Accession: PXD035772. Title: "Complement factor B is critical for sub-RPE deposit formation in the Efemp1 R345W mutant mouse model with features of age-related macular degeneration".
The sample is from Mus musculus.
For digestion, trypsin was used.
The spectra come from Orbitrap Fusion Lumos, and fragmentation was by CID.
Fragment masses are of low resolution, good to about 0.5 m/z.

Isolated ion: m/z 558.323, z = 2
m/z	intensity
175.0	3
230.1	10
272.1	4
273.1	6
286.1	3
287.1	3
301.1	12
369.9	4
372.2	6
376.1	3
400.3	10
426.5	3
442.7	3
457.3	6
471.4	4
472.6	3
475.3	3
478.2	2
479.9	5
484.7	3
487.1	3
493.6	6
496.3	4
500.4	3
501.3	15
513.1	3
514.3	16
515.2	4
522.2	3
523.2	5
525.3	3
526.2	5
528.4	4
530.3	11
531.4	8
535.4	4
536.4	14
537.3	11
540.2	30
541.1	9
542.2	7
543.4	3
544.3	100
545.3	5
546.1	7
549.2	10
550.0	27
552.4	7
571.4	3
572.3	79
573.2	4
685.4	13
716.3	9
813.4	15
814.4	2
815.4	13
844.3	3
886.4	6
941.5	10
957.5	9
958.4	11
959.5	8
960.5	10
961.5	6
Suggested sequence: [TMT6plex]-AVGDLQQR
Conf.: 99%
Formula: C44[13C]4H83N14[15N]O15; Calculated mass: 1114.6298 Da; Explained intensity: 49%; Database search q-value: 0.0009; Protein: Envoplakin (Evpl, Q9D952); Species: Mus musculus; Neutral mass: 1114.631 Da; Residues whose order the peaks leave open: none
What each peak is: [(175.0, "y1"), (544.3, "y4"), (716.3, "y6"), (815.4, "y7"), (301.1, "b1"), (400.3, "b2"), (457.3, "b3"), (572.3, "b4"), (685.4, "b5"), (813.4, "b6"), (941.5, "b7"), (286.1, "y2-17"), (526.2, "y4-18"), (372.2, "a2"), (549.2, "parent-18^2+"), (545.3, "y4 13C"), (573.2, "b4 13C"), (814.4, "b6 13C")]